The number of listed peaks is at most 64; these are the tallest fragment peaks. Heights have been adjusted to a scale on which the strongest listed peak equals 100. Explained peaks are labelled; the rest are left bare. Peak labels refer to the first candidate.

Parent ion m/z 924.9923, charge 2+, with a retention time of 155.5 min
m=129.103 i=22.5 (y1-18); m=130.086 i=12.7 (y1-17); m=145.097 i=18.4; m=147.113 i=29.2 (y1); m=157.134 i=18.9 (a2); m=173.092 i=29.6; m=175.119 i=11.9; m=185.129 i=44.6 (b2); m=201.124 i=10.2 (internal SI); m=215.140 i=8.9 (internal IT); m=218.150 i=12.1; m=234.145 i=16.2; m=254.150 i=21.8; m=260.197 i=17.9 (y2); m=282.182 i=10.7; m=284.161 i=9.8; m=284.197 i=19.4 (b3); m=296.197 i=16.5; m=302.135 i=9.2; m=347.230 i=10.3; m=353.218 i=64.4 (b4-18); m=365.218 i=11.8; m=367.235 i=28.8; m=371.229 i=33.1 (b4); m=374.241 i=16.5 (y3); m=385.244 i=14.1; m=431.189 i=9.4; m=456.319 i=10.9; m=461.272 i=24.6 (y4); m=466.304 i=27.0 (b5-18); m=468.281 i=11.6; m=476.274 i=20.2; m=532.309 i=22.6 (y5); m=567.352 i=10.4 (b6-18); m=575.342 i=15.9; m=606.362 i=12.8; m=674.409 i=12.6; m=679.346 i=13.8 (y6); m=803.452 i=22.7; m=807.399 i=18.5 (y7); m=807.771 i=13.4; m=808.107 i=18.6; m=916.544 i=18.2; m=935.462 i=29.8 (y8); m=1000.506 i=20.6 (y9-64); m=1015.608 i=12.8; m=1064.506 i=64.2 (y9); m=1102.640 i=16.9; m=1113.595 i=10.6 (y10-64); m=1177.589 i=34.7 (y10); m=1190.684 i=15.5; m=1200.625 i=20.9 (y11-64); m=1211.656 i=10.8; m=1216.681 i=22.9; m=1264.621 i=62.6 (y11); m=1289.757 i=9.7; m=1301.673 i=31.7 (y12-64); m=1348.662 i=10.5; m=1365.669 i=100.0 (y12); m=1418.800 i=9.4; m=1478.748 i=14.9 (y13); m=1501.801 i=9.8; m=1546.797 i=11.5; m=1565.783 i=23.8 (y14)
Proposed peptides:
1. LAVSITSLEQQM[+15.9949]ASNLK (confidence 0.99)
Molecular formula: C78H137N21O28S
Theoretical neutral mass: 1847.9663 Da
Error: +2.0 ppm
Cleavages seen: 15 of 16
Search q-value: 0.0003
Organism: Drosophila melanogaster
Residues whose order the peaks leave open: L1-A2
Looks chimeric with: TAESNENSVIEVVELSK, 2+, precursor 924.47. Ions: b2 173.092, y2 234.145, b3 302.135, y3 347.230, y4 476.274, y5 575.342, y6 674.409, y7 803.452, y9 1015.608, y10 1102.640, y11 1216.681, y14 1546.797

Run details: The material is from Drosophila melanogaster. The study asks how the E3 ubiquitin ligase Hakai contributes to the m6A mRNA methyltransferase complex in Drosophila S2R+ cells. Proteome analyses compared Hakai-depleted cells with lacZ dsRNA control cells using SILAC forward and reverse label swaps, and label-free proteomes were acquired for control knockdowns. Conditions of this sample: strain: S2R+; material: cells; genotype: control knockdown (lacZ dsRNA). Enzymatic digestion was performed using trypsin. Instrument used: Q Exactive Plus. Fragmentation used: HCD.